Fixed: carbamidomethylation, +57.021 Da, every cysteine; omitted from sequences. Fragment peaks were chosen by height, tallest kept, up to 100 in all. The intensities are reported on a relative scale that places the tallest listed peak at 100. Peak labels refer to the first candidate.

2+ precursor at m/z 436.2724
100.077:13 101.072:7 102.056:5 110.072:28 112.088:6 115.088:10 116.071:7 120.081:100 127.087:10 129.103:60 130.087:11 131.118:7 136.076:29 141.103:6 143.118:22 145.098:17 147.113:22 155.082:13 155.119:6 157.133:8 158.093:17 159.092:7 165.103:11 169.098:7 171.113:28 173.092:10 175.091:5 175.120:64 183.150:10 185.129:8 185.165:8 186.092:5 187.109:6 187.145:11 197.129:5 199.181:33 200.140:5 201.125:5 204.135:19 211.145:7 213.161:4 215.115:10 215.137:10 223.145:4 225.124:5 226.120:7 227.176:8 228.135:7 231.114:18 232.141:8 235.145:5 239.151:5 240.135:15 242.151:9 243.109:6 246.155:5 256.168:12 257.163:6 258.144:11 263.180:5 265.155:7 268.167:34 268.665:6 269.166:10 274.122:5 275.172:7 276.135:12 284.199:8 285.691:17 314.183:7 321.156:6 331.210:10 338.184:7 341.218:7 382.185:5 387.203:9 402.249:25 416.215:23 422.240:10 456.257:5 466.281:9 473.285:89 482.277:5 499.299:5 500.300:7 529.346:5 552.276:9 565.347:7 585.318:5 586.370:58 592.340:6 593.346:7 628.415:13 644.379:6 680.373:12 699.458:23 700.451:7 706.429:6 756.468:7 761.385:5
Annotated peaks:
| m/z | ion |
|---|---|
| 175.120 | y1 +R |
| 232.141 | y2 +G |
| 331.210 | y3 +V |
| 402.249 | y4 +A |
| 473.285 | y5 +A |
| 586.370 | y6 +L |
| 699.458 | y7 +L |
| 173.092 | b2 +AT |
| 158.093 | y1-NH3 |
| 215.115 | y2-NH3 |
| 314.183 | y3-NH3 |
| 456.257 | y5-NH3 |
| 155.082 | b2-H2O |
| 268.167 | b3-H2O |
| 145.098 | a2 |
| 228.135 | internal AVG |
| 242.151 | internal AAV |
| 256.168 | internal LAA |
| 112.088 | imm(R-NH3) |
Hits:
1) ATLLAAVGR [0.99]
Chemical formula: C38H70N12O11; Calculated mass: 870.5287 Da; Precursor error: +1.8 ppm; Share of listed intensity explained: 32%; Protein match: Methyltransferase domain-containing protein (NCU08355, Q7SGR0); Neutral mass: 870.530 Da

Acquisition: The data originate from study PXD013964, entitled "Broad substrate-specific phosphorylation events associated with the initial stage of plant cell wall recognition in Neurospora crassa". Source organism: Neurospora crassa. The study asks how Neurospora crassa changes protein phosphorylation in the first minutes after sensing plant cell wall-related sugars. Sucrose-grown wild-type mycelium was starved briefly, then shifted for 2 min to D-galacturonic acid plus L-rhamnose, D-glucose, D-xylose, cellobiose or glucomannodextrins, or kept for 1 h without carbon, with 4 biological replicates. Global proteome and IMAC-enriched phosphoproteome were measured label-free. Sample conditions: strain: FGSC 2489; genotype: wild type; medium: Vogel's salts, pre-grown on 2% sucrose; treatment: D-xylose; dose: 2 mM; time: 2 minute. Proteins were cut into peptides with trypsin. The measurements were made on Q Exactive.